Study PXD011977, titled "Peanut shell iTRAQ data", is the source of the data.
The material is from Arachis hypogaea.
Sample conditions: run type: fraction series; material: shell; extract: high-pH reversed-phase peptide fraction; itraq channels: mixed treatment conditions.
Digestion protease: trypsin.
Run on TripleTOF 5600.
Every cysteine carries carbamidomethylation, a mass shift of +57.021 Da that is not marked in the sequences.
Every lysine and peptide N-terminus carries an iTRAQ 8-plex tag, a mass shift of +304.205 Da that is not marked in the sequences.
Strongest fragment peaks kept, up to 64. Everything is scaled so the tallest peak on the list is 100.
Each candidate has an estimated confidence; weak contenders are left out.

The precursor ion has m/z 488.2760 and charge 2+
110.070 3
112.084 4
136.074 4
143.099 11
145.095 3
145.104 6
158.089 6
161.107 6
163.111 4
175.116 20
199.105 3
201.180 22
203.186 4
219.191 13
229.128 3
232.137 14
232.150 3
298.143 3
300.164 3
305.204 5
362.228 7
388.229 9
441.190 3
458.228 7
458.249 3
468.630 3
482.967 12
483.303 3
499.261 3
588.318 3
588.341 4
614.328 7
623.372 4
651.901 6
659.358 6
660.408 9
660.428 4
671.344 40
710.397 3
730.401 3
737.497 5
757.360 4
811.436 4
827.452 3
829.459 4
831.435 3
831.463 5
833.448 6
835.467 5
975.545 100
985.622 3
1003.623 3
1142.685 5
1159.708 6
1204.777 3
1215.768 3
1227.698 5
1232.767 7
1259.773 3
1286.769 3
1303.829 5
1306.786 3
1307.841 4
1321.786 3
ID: GPEAAAR
Assignment confidence: very likely
Other candidates: none
Chemical formula: C34[13C]7H70N13[15N]O13
Monoisotopic mass: 974.5452 Da
Mass error: -7.9 ppm
Bond coverage: 5 of 6
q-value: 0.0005
Neutral mass: 974.537 Da
Fragment assignments: 112.084 imm. R-NH3 | 158.089 y1-NH3 | 175.116 y1 | 229.128 y2-NH3 | 300.164 y3-NH3 | 362.228 b1 | 388.229 y4 | 499.261 y5-H2O | 588.318 b3 | 614.328 y6 | 659.358 b4 | 730.401 b5 | 975.545 precursor